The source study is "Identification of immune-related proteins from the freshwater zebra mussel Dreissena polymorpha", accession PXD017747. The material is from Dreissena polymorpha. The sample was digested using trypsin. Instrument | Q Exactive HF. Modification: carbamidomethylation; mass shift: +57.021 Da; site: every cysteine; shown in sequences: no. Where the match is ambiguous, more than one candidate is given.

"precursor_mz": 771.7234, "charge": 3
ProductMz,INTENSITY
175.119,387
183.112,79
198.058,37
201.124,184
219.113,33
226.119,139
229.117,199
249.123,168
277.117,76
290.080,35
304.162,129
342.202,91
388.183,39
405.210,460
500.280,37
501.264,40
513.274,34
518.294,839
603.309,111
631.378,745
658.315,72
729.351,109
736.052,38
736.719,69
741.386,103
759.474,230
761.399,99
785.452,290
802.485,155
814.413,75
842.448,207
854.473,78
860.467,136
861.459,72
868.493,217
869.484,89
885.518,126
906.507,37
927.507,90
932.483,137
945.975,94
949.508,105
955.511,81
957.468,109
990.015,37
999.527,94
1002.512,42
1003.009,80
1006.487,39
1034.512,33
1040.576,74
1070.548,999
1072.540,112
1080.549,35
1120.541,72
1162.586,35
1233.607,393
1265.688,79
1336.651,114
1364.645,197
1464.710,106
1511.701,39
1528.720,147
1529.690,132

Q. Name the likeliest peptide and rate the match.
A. LDLAGRDLTDYMM[Oxidation]K[Carbamyl]ILTER
Certainty: 0.90

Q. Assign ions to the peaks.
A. y1 175.119 | a2 201.124 | b2 229.117 | y2 304.162 | b3 342.202 | y3-NH3 388.183 | y3 405.210 | y4-H2O 500.280 | y4-NH3 501.264 | y4 518.294 | y5 631.378 | b7 741.386 | y6-NH3 785.452 | y6 802.485 | b8 854.473 | y7-CH4SO 885.518 | y7-NH3 932.483 | b16-H2O^2+ 945.975 | y7 949.508 | b9 955.511 | y17-NH3^2+ 1034.512 | b10 1070.548 | y8 1080.549 | b11 1233.607 | a12 1336.651 | b12 1364.645 | b13 1511.701

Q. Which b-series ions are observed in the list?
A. b2, b3, b7, b8, b9, b10, b11, b12 and b13.

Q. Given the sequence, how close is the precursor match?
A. Calculated m/z: 771.7241; error: -0.9 ppm.